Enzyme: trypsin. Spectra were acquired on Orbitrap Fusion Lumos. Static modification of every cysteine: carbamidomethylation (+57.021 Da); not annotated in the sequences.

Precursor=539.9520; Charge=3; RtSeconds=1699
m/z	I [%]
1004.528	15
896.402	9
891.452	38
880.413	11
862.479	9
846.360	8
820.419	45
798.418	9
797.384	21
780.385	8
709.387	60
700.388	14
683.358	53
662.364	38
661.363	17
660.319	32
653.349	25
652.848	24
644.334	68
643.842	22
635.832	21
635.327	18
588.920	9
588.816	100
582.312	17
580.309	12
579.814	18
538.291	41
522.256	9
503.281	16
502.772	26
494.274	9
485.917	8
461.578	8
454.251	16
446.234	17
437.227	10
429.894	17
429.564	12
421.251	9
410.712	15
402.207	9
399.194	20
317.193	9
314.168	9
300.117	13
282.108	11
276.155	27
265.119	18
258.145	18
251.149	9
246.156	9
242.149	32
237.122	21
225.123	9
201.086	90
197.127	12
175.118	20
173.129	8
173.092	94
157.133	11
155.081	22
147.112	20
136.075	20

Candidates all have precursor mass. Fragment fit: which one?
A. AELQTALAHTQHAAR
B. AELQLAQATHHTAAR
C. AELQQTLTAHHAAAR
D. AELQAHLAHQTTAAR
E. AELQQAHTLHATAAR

Candidate A, AELQTALAHTQHAAR.

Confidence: almost certain, 99%
Peak assignments: y1 +R (175.118), y2 +A (246.156), y3 +A (317.193), y4 +H (454.251), y5 +Q (582.312), y6 +T (683.358), y7 +H (820.419), y7(2+) (410.712), y8 +A (891.452), y8(2+) (446.234), y9 +L (1004.528), y9(2+) (502.772), y10(2+) +A (538.291), y11(2+) +T (588.816), y12(2+) +Q (652.848), y13(2+) +L (709.387), b2 +AE (201.086), b3 +L (314.168), y4-NH3 (437.227), y11-H2O(2+) (579.814), y12-H2O(2+) (643.842), y12-NH3(2+) (644.334), y13-H2O(2+) (700.388), a2 (173.092), internal LQ (242.149), y12(2+) isotope (653.349)